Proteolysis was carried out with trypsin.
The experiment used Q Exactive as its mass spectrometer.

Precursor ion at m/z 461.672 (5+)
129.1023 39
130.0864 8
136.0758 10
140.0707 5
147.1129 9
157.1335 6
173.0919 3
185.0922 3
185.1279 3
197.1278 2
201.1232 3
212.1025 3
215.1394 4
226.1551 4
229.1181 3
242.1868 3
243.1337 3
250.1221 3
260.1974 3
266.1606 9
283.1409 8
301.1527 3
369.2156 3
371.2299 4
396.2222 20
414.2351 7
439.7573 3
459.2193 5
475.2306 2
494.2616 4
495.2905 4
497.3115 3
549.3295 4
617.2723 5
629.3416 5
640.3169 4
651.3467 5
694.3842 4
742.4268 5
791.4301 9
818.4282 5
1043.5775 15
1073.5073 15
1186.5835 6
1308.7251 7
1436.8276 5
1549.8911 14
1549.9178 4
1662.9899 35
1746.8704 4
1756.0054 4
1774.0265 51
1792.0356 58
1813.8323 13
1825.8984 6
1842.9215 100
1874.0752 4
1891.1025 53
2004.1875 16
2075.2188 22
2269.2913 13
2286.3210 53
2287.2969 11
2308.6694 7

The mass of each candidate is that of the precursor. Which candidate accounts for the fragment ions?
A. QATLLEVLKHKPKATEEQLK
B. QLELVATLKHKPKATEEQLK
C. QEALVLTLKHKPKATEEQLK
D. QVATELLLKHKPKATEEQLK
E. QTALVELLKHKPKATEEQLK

E, namely QTALVELLKHKPKATEEQLK. Matched b and y ions: 11 for A, 7 for B, 7 for C, 8 for D and 14 for E.

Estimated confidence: 0.99
Matched peaks: {"y(1)-H2O": 129.1023, "y(1)-NH3": 130.0864, "y(1)": 147.1129, "AL-CO internal": 157.1335, "TA internal": 173.0919, "AL internal": 185.1279, "VE-CO internal": 201.1232, "b(2)-H2O": 212.1025, "EL-CO internal": 215.1394, "KP internal": 226.1551, "VE internal": 229.1181, "y(2)-H2O": 242.1868, "EL internal": 243.1337, "y(2)": 260.1974, "KH internal": 266.1606, "b(3)-H2O": 283.1409, "b(3)": 301.1527, "y(3)-NH3": 371.2299, "b(4)-H2O": 396.2222, "b(4)": 414.2351, "b(5)-H2O": 495.2905, "y(7)": 818.4282, "y(9)": 1043.5775, "y(11)": 1308.7251, "y(12)": 1436.8276, "y(13)": 1549.9178, "y(14)": 1662.9899, "y(15)-H2O": 1774.0265, "y(15)": 1792.0356, "y(16)-NH3": 1874.0752, "y(16)": 1891.1025, "y(17)": 2004.1875, "y(18)": 2075.2188}